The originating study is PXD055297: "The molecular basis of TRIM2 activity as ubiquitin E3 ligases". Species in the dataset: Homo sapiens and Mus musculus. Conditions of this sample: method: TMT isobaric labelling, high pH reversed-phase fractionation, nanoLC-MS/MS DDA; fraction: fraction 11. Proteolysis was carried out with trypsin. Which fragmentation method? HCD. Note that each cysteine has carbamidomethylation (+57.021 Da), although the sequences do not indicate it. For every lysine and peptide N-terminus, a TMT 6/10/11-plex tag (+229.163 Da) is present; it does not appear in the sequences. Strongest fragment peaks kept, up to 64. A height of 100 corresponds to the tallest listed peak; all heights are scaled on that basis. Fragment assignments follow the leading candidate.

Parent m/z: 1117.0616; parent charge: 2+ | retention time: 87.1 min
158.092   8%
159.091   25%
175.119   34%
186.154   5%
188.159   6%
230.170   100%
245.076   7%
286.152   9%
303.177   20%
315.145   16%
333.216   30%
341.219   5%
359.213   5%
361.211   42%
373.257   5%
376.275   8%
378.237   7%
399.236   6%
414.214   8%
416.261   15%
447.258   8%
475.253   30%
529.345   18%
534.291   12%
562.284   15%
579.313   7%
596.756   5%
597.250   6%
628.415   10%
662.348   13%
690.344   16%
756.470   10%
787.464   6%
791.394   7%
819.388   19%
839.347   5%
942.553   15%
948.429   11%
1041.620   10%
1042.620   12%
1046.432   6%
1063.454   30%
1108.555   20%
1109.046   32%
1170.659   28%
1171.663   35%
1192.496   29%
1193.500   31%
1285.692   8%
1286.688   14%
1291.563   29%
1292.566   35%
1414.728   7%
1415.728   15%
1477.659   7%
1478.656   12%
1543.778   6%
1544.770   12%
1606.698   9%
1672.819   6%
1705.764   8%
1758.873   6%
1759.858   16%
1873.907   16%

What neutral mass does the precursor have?
(m/z − 1.00728) × 2 = 2232.109 Da.

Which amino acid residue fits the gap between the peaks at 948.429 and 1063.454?
The two peaks differ by 115.025; this matches aspartate (D), residue mass 115.027.

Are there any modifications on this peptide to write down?
Negative.

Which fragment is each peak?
{"175.12": "y1", "303.18": "y3", "416.26": "y4", "529.35": "y5", "628.42": "y6", "756.47": "y7", "942.55": "y8", "1041.62": "y9", "1170.66": "y10", "1285.69": "y11", "1414.73": "y12", "1543.78": "y13", "1758.87": "y15", "361.21": "b1", "475.25": "b2", "562.28": "b3", "690.34": "b4", "819.39": "b5", "948.43": "b6", "1063.45": "b7", "1192.50": "b8", "1291.56": "b9", "1477.66": "b10", "158.09": "y1-17", "286.15": "y3-17", "399.24": "y4-17", "1046.43": "b7-17", "333.22": "a1", "447.26": "a2", "534.29": "a3", "662.35": "a4", "791.39": "a5", "1108.56": "prec-17^2", "245.08": "internal ED", "315.15": "internal WQ", "341.22": "internal QVI", "414.21": "internal VWQ", "159.09": "immonium W", "230.17": "whole tag", "1042.62": "y9+i", "1171.66": "y10+i", "1193.50": "b8+i", "1292.57": "b9+i", "1478.66": "b10+i"}

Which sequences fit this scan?
MNSQEEDEVWQVIIGAR [99%]

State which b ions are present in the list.
b1, b2, b3, b4, b5, b6, b7, b8, b9 and b10.

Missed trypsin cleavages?
None present.

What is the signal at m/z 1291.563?
You are looking at b9 at m/z 1291.563, which corresponds to the first 9 residues (MNSQEEDEV), charge 1+.

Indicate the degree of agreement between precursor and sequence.
theoretical_mz=1117.0597; error=+1.7 ppm.